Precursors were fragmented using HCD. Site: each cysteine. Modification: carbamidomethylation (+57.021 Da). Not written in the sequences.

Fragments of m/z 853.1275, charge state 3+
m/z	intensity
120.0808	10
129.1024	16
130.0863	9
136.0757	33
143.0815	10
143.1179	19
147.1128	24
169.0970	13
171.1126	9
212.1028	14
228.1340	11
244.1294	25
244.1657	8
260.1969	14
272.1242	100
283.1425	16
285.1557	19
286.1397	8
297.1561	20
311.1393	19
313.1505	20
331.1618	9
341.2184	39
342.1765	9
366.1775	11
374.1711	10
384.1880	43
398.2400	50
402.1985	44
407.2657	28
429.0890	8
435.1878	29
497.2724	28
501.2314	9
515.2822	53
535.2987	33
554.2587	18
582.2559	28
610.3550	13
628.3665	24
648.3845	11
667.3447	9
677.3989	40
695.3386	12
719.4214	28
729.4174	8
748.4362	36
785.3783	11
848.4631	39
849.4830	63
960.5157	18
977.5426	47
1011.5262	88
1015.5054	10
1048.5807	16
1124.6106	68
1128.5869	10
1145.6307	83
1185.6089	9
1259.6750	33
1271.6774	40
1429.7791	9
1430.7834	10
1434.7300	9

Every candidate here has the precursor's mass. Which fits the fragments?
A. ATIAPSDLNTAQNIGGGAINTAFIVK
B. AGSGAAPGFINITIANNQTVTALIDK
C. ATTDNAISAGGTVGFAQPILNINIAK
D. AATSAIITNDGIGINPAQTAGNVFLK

Answer: D, AATSAIITNDGIGINPAQTAGNVFLK. Match counts for b and y ions: 1 for A, 1 for B, 1 for C and 21 for D.

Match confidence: firm, 99%
Fragment matches:
- 120.08: immonium F
- 129.10: y1-H2O
- 130.09: y1-NH3
- 143.08: b2
- 143.12: internal GI-CO
- 147.11: y1
- 169.10: internal PA
- 171.11: internal GI
- 212.10: internal NP
- 228.13: internal IN
- 244.13: b3
- 260.20: y2
- 283.14: internal NPA
- 285.16: internal GIN
- 286.14: internal DGI
- 297.16: internal PAQ
- 313.15: b4-H2O
- 331.16: b4
- 342.18: internal AGNV
- 384.19: b5-H2O
- 402.20: b5
- 407.27: y3
- 497.27: b6-H2O
- 515.28: b6
- 610.36: b7-H2O
- 628.37: b7
- 677.40: y6
- 729.42: b8
- 748.44: y7
- 849.48: y8
- 960.52: y9-NH3
- 977.54: y9
- 1015.51: b11
- 1048.58: y10
- 1128.59: b12
- 1145.63: y11
- 1185.61: b13
- 1259.68: y12
- 1429.78: y14
- 1430.78: y14 isotope
Likely interfering peptide: DGVYFLYEALHGPPK, 2+, precursor 853.43. Ions: y2 244.17, b3 272.12, y3 341.22, y4 398.24, b4 435.19, y5 535.30, b5 582.26, y6 648.38, b6 695.34, y7 719.42, y8 848.46, y9 1011.53, y10 1124.61, y11 1271.68